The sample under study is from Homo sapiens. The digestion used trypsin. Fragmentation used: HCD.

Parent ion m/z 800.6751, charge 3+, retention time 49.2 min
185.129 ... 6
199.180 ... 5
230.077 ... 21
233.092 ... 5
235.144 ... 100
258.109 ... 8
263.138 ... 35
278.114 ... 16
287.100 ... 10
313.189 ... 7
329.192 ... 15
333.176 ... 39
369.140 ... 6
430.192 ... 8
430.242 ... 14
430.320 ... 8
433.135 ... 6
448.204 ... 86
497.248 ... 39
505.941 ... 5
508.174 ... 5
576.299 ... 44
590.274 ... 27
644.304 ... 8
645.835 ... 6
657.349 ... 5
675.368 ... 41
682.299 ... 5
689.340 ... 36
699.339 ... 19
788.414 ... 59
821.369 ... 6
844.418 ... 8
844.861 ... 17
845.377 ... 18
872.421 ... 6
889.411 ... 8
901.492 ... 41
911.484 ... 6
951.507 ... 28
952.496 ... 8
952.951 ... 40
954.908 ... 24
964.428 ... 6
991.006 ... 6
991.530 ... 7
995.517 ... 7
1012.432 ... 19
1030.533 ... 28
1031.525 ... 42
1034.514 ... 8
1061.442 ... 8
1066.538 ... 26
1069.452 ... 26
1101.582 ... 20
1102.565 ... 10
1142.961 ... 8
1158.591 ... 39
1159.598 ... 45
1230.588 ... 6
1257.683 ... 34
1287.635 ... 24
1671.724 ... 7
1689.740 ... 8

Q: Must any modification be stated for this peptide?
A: Yes. Reportable: deamidation on N17.

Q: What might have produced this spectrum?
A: VYNDGYDDDNYDYIVKN[Deamidated]GEK - firm

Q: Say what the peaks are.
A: y3 at 333.176 | y4 at 448.204 | y5 at 576.299 | y6 at 675.368 | y8 at 951.507 | y9 at 1066.538 | y14++ at 844.861 | y16++ at 954.908 | y17++ at 1012.432 | y18++ at 1069.452 | b2 at 263.138 | y4-H2O at 430.192 | y6-H2O at 657.349 | y14-NH3 at 1671.724 | a2 at 235.144 | NDG internal at 287.100

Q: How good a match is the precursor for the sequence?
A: Using the theoretical m/z of 800.6765, one obtains an error of -1.8 ppm.

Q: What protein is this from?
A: Dual specificity tyrosine-phosphorylation-regulated kinase 1A (DYRK1A, Q13627), residues 135 to 154.

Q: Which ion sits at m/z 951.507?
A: The m/z 951.507 peak is y8, meaning the last 8 residues (YIVKNGEK), charge 1+.